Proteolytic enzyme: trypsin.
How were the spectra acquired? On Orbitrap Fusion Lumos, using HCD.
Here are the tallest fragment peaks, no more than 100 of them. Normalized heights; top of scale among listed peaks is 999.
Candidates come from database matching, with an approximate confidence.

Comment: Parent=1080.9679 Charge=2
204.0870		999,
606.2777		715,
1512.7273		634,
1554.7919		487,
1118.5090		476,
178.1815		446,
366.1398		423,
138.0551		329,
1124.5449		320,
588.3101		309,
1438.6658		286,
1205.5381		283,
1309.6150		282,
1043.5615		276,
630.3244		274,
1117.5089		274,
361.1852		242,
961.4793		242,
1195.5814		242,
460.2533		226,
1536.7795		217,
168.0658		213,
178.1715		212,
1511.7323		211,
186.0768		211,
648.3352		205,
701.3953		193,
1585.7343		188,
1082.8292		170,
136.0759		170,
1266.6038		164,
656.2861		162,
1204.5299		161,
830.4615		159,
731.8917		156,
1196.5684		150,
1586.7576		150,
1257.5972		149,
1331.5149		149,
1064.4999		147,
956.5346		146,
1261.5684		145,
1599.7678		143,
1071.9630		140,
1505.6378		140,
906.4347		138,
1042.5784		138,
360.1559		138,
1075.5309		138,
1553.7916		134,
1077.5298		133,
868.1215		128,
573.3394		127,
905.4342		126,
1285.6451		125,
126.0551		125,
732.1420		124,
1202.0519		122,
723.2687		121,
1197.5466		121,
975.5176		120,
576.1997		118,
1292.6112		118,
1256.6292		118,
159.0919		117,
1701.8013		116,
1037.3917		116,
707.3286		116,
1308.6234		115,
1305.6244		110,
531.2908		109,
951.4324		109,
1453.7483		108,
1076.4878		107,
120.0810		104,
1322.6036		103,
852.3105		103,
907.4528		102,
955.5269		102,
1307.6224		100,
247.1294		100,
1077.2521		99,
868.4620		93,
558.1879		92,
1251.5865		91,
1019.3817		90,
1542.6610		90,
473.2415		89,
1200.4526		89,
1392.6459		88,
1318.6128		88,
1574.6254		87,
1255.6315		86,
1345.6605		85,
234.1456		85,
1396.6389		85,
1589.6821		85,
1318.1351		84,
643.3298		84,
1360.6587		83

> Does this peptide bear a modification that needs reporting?
Reportable modification: yes; deamidation on Q3 and deamidation on Q7.

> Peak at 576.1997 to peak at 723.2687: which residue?
For a gap of 147.0690, the match is phenylalanine (F), with residue mass 147.0684.

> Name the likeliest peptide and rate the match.
- EMQ[Deamidated]DAFQ[Deamidated]NAYMELGGLGER: 95%

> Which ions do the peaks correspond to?
y10: 1124.5449
y6: 588.3101
y13: 1438.6658
y12: 1309.6150
y3: 361.1852
y9: 961.4793
y11: 1195.5814
y7: 701.3953
y14: 1585.7343
Imm-Y: 136.0759
precursor-H2O++: 1071.9630
b6: 723.2687
b5: 576.1997
b9: 1037.3917
y5: 531.2908
Imm-F: 120.0810
b7: 852.3105
b5-H2O: 558.1879
b9-H2O: 1019.3817
b10: 1200.4526

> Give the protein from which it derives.
Sodium/potassium-transporting ATPase subunit alpha-2 (ATP1A2, P50993, Homo sapiens), residues 530 to 548; the same sequence is also encoded elsewhere (other genes: 1).

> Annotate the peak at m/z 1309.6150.
The m/z 1309.6150 peak is y12, meaning the last 12 residues (NAYMELGGLGER), charge 1+.

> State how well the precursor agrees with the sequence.
Taking 1080.9643 as the calculated m/z, the error equals +3.4 ppm.

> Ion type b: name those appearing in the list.
b5, b6, b7, b9 and b10.